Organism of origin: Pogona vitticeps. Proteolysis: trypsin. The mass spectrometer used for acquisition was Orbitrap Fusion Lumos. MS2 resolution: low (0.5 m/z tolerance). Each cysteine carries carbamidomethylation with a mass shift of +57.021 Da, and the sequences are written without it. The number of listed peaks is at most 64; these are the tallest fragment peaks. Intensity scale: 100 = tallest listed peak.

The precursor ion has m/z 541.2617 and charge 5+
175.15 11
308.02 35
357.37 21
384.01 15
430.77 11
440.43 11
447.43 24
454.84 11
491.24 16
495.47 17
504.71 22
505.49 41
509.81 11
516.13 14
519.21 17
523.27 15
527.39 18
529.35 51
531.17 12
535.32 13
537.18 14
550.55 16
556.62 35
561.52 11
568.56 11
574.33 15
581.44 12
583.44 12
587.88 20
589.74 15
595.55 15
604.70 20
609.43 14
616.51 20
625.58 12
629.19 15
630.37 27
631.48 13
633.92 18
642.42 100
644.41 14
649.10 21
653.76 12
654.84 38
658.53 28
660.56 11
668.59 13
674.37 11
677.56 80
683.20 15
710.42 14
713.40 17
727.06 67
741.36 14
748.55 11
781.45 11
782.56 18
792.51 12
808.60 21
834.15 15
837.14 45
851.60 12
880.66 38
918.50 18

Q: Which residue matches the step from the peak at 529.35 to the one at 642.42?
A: For a gap of 113.07, the match is leucine or isoleucine (L/I), with residue mass 113.08.

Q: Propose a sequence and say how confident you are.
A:
1) AGREDLVDSSGYVSGYKHAGTYNQK [0.99]

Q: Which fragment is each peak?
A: 710.42 -> y6; 781.45 -> y7; 918.50 -> y8; 677.56 -> y12++; 727.06 -> y13++; 808.60 -> y14++; 837.14 -> y15++; 880.66 -> y16++; 654.84 -> y18+++; 529.35 -> b5; 642.42 -> b6; 741.36 -> b7

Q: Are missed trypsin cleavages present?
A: 2 found, after R3 and K17.

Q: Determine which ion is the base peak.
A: m/z 642.42: b6, the first 6 residues (AGREDL), charge 1+.

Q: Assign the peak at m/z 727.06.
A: Ion: y13++. m/z: 727.06. Corresponds to the last 13 residues (VSGYKHAGTYNQK), charge 2+.

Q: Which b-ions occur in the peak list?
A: b5, b6 and b7.